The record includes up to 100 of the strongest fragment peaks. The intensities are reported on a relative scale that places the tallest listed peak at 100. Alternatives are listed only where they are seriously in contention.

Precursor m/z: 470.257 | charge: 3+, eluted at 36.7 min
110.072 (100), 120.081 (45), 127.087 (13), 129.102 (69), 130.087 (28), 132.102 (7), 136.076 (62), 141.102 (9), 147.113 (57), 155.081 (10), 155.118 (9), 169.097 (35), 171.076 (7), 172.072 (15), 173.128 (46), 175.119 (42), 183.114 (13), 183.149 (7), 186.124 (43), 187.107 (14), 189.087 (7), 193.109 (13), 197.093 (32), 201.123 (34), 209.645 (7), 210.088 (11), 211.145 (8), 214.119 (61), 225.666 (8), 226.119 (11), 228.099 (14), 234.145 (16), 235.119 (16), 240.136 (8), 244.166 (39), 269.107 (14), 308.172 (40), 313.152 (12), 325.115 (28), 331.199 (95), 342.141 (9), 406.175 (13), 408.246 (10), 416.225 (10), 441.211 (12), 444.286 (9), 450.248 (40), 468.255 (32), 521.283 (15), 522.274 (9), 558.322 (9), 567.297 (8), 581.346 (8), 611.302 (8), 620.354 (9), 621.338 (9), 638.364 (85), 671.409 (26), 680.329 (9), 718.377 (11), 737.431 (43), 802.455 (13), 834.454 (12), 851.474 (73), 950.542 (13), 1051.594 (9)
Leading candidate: VNGSTVNVGIHPSK [99%]
Modifications: none
Elemental formula: C60H101N19O20
Theoretical neutral mass: 1407.7470 Da
Intensity explained: 64%
Backbone bonds with an ion: 11 of 13
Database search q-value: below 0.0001
Order not fixed by the main ion series: V1-N2, G3-S4
Annotation:
* 147.113 = y1
* 234.145 = y2
* 331.199 = y3
* 468.255 = y4
* 581.346 = y5
* 638.364 = y6
* 737.431 = y7
* 851.474 = y8
* 950.542 = y9
* 1051.594 = y10
* 214.119 = b2
* 129.102 = y1-H2O
* 130.087 = y1-NH3
* 450.248 = y4-H2O
* 226.119 = y4-NH3²⁺
* 620.354 = y6-H2O
* 621.338 = y6-NH3
* 834.454 = y8-NH3
* 197.093 = b2-NH3
* 441.211 = b5-H2O
* 186.124 = a2
* 171.076 = ST-H2O internal
* 172.072 = NG internal
* 173.128 = TV-CO internal
* 183.114 = TV-H2O internal
* 189.087 = ST internal
* 201.123 = TV internal
* 235.119 = HP internal
* 308.172 = GIH internal
* 110.072 = imm. H

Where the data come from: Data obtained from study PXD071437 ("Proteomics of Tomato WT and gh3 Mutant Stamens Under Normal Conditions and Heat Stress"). The sample under study is from Solanum lycopersicum. Experimental condition: strain: Micro-Tom; material: stamens from 10 mm floral buds. Digestion: trypsin. Instrument used: Q Exactive.